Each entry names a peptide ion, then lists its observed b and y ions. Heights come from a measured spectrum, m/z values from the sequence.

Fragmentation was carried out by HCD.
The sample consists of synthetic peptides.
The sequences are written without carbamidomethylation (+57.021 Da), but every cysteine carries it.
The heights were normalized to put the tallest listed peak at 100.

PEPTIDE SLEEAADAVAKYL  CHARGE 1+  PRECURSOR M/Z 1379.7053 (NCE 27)
- 295.1652;1 (y2)
- 330.1660;2 (b3)
- 423.2602;8 (y3)
- 459.2086;4 (b4)
- 494.2973;15 (y4)
- 530.2457;8 (b5)
- 593.3657;8 (y5)
- 601.2828;10 (b6)
- 664.4028;23 (y6)
- 716.3098;20 (b7)
- 779.4298;8 (y7)
- 787.3469;60 (b8)
- 850.4669;6 (y8)
- 886.4153;56 (b9)
- 921.5040;6 (y9)
- 957.4524;34 (b10)
- 1050.5466;5 (y10)
- 1085.5474;14 (b11)
- 1179.5892;3 (y11)
- 1248.6107;100 (b12)

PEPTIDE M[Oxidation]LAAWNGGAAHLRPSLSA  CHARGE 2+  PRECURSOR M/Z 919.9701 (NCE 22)
- 261.1267;28 (b2)
- 332.1638;51 (b3)
- 403.2010;52 (b4)
- 474.2558;53 (y5)
- 630.3569;39 (y6)
- 718.8733;37 (y14++)
- 743.4410;28 (y7)
- 754.3918;52 (y15++)
- 789.9104;100 (y16++)
- 831.9303;56 (b16++)
- 875.4463;38 (b17++)
- 951.5370;38 (y9)
- 1136.6171;54 (y12)
- 1250.6600;96 (y13)
- 1365.6844;42 (b13)
- 1436.7394;66 (y14)
- 1507.7765;32 (y15)

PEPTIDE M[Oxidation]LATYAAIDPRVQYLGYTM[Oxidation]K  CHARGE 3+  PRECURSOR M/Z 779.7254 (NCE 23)
- 147.1128;2 (y1)
- 261.1267;24 (b2)
- 332.1638;18 (b3)
- 433.2115;5 (b4)
- 596.2748;3 (b5)
- 667.3120;3 (b6)
- 686.3581;100 (y11++)
- 738.3491;3 (b7)
- 743.8716;8 (y12++)
- 800.4136;6 (y13++)
- 835.9322;13 (y14++)
- 871.4507;28 (y15++)
- 952.9824;26 (y16++)
- 966.4601;11 (b9)
- 971.9902;4 (b17++)
- 1003.5062;39 (y17++)
- 1039.0248;37 (y18++)
- 1095.5668;3 (y19++)
- 1371.7090;3 (y11)

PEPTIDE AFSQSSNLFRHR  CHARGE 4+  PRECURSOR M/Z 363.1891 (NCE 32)
- 175.1190;100 (y1)
- 219.1128;34 (b2)
- 306.1448;10 (b3)
- 308.1773;16 (y4++)
- 312.1779;29 (y2)
- 364.7194;25 (y5++)
- 421.7408;34 (y6++)
- 465.2568;36 (y7++)
- 508.7729;37 (y8++)
- 572.8021;5 (y9++)
- 615.3474;3 (y4)
- 616.3182;9 (y10++)

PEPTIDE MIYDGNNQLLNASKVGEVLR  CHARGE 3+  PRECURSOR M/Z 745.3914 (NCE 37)
- 175.1190;42 (y1)
- 245.1318;64 (b2)
- 287.1714;2 (y5++)
- 288.2030;15 (y2)
- 387.2714;27 (y3)
- 408.1952;7 (b3)
- 479.7876;5 (y9++)
- 516.3140;9 (y4)
- 536.8091;10 (y10++)
- 573.3355;87 (y5)
- 580.2435;6 (b5)
- 593.3511;12 (y11++)
- 649.8932;9 (y12++)
- 672.4039;69 (y6)
- 713.9225;6 (y13++)
- 770.9439;8 (y14++)
- 800.4988;24 (y7)
- 827.9654;3 (y15++)
- 856.4761;16 (y16++)
- 887.5309;54 (y8)
- 913.9896;12 (y17++)
- 958.5680;50 (y9)
- 995.5212;10 (y18++)
- 1072.6110;100 (y10)
- 1185.6949;86 (y11)
- 1298.7791;38 (y12)
- 1426.8376;11 (y13)
- 1540.8806;2 (y14)

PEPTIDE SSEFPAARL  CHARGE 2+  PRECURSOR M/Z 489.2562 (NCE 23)
- 175.0713;10 (b2)
- 264.1686;14 (y5++)
- 288.2030;1 (y2)
- 304.1139;28 (b3)
- 337.7029;7 (y6++)
- 359.2401;1 (y3)
- 402.2242;2 (y7++)
- 423.7089;2 (b8++)
- 430.2773;4 (y4)
- 445.7402;1 (y8++)
- 451.1823;14 (b4)
- 527.3300;100 (y5)
- 548.2351;1 (b5)
- 619.2722;1 (b6)
- 674.3984;28 (y6)
- 690.3093;1 (b7)
- 803.4410;14 (y7)
- 846.4105;1 (b8)
- 890.4730;1 (y8)

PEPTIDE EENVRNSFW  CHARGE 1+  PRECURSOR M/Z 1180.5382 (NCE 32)
- 259.0925;19 (b2)
- 373.1354;65 (b3)
- 472.2038;28 (b4)
- 628.3049;77 (b5)
- 709.3416;25 (y5)
- 742.3478;35 (b6)
- 808.4100;41 (y6)
- 829.3799;23 (b7)
- 922.4530;100 (y7)
- 976.4483;73 (b8)
- 1051.4956;81 (y8)

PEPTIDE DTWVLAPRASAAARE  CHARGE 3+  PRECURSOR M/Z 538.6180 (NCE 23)
- 148.0604;1 (y1)
- 217.0819;8 (b2)
- 403.1612;15 (b3)
- 416.2252;1 (y8++)
- 446.2358;1 (y4)
- 464.7516;14 (y9++)
- 500.2701;38 (y10++)
- 502.2296;11 (b4)
- 517.2729;1 (y5)
- 556.8122;100 (y11++)
- 584.8091;1 (b11++)
- 606.3464;56 (y12++)
- 615.3137;3 (b5)
- 686.3508;1 (b6)
- 699.3860;28 (y13++)

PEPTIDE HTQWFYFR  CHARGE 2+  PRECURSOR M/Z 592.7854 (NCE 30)
- 175.1190;17 (y1)
- 239.1139;73 (b2)
- 322.1874;5 (y2)
- 367.1725;6 (b3)
- 485.2507;9 (y3)
- 553.2518;16 (b4)
- 632.3191;22 (y4)
- 700.3202;5 (b5)
- 818.3984;50 (y5)
- 863.3835;5 (b6)
- 946.4570;100 (y6)
- 1010.4519;2 (b7)
- 1047.5046;99 (y7)

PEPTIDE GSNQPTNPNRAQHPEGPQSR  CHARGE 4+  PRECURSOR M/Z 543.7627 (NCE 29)
- 145.0608;4 (b2)
- 259.1037;2 (b3)
- 385.6932;13 (y7++)
- 387.1623;4 (b4)
- 491.9150;6 (y13+++)
- 529.9293;5 (y14+++)
- 563.6119;4 (y15+++)
- 595.9628;100 (y16+++)
- 633.3027;13 (b12++)
- 638.6490;4 (y17+++)
- 676.6633;6 (y18+++)
- 699.3057;3 (b7)
- 737.3689;4 (y13++)
- 770.3792;2 (y7)
- 794.3904;2 (y14++)

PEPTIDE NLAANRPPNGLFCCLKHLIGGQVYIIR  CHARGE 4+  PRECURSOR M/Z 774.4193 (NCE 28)
- 175.1190;14 (y1)
- 228.1343;36 (b2)
- 288.2030;2 (y2)
- 299.1714;23 (b3)
- 370.2085;11 (b4)
- 564.3504;5 (y4)
- 633.3411;3 (b12++)
- 634.8773;12 (y11++)
- 640.3525;11 (b6)
- 659.6902;2 (y16+++)
- 663.4188;2 (y5)
- 693.0242;4 (b18+++)
- 768.7333;10 (b21+++)
- 811.4194;6 (b22+++)
- 844.4423;2 (b23+++)
- 848.4988;4 (y7)
- 871.1419;2 (y22+++)
- 905.5203;15 (y8)
- 909.1562;8 (y23+++)
- 913.9612;4 (b16++)
- 915.4975;4 (y15++)
- 932.8353;31 (y24+++)
- 936.4914;2 (b25+++)
- 956.5143;100 (y25+++)
- 989.0317;6 (y16++)
- 994.2090;3 (y26+++)
- 1018.6044;12 (y9)
- 1131.6885;5 (y10)
- 1216.6255;2 (b22++)
- 1228.1587;2 (y21++)
- 1268.7473;5 (y11)

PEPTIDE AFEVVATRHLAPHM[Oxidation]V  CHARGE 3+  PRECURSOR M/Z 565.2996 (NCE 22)
- 118.0863;1 (y1)
- 219.1128;43 (b2)
- 265.1216;13 (y2)
- 348.1554;28 (b3)
- 402.1806;2 (y3)
- 410.7104;1 (y7++)
- 437.7427;1 (b8++)
- 447.2238;14 (b4)
- 488.7609;3 (y8++)
- 499.2333;13 (y4)
- 506.2722;11 (b9++)
- 539.2847;9 (y9++)
- 546.2922;6 (b5)
- 562.8142;15 (b10++)
- 570.2704;9 (y5)
- 574.8033;41 (y10++)
- 598.3328;9 (b11++)
- 617.3293;1 (b6)
- 624.3375;65 (y11++)
- 673.8717;57 (y12++)
- 683.3545;4 (y6)
- 715.3886;19 (b13++)
- 738.3930;100 (y13++)
- 811.9272;4 (y14++)
- 820.4134;2 (y7)
- 874.4781;1 (b8)

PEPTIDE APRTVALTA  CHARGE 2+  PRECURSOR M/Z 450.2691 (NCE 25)
- 191.1026;59 (y2)
- 298.6794;3 (b6++)
- 304.1867;2 (y3)
- 355.2214;6 (b7++)
- 405.7452;22 (b8++)
- 525.3143;8 (b5)
- 596.3515;30 (b6)
- 709.4355;100 (b7)
- 810.4832;8 (b8)